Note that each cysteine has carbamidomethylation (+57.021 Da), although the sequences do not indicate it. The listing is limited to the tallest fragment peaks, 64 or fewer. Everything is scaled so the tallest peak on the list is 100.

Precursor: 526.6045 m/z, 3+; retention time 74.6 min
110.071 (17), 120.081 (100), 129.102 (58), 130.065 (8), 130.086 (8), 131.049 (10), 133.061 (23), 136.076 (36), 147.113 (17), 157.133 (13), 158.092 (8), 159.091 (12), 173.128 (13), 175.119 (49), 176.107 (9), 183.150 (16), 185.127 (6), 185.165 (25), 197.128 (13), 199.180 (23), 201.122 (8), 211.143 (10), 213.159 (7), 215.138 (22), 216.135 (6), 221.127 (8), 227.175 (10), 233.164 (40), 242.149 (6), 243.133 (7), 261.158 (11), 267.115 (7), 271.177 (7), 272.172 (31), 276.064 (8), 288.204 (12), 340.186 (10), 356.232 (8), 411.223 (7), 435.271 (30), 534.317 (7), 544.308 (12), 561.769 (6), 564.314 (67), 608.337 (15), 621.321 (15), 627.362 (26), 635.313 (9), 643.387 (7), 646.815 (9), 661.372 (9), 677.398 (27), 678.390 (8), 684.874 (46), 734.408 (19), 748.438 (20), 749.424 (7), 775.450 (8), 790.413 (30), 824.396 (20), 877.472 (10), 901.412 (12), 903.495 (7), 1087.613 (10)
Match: DCSKPLEAIEFLR
Probability: 99%
Close rivals: nothing close
Monoisotopic mass: 1576.7919 Da | Error: -0.2 ppm | Share of listed intensity explained: 35% | Cleavages seen: 9 of 12 | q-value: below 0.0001 | Protein's organism: Nasonia vitripennis | Stretches of unproven order: D1-C2, S3-K4, P5-L6
Fragment ions:
110.071 17 ?
120.081 100 imm. F
129.102 58 ?
130.065 8 ?
130.086 8 ?
131.049 10 ?
133.061 23 ?
136.076 36 ?
147.113 17 ?
157.133 13 ?
158.092 8 y1-NH3
159.091 12 ?
173.128 13 ?
175.119 49 y1
176.107 9 ?
183.150 16 ?
185.127 6 ?
185.165 25 ?
197.128 13 ?
199.180 23 ?
201.122 8 ?
211.143 10 ?
213.159 7 ?
215.138 22 ?
216.135 6 ?
221.127 8 ?
227.175 10 ?
233.164 40 ?
242.149 6 ?
243.133 7 ?
261.158 11 ?
267.115 7 ?
271.177 7 y2-NH3
272.172 31 ?
276.064 8 b2
288.204 12 y2
340.186 10 internal PLE
356.232 8 ?
411.223 7 internal PLEA
435.271 30 y3
534.317 7 ?
544.308 12 y9^2
561.769 6 ?
564.314 67 y4
608.337 15 ?
621.321 15 ?
627.362 26 ?
635.313 9 ?
643.387 7 ?
646.815 9 ?
661.372 9 ?
677.398 27 y5
678.390 8 ?
684.874 46 ?
734.408 19 ?
748.438 20 y6
749.424 7 ?
775.450 8 ?
790.413 30 ?
824.396 20 ?
877.472 10 y7
901.412 12 b8
903.495 7 ?
1087.613 10 y9

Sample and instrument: organism=Nasonia vitripennis. The protease used was trypsin. The peptides were measured on Q Exactive HF.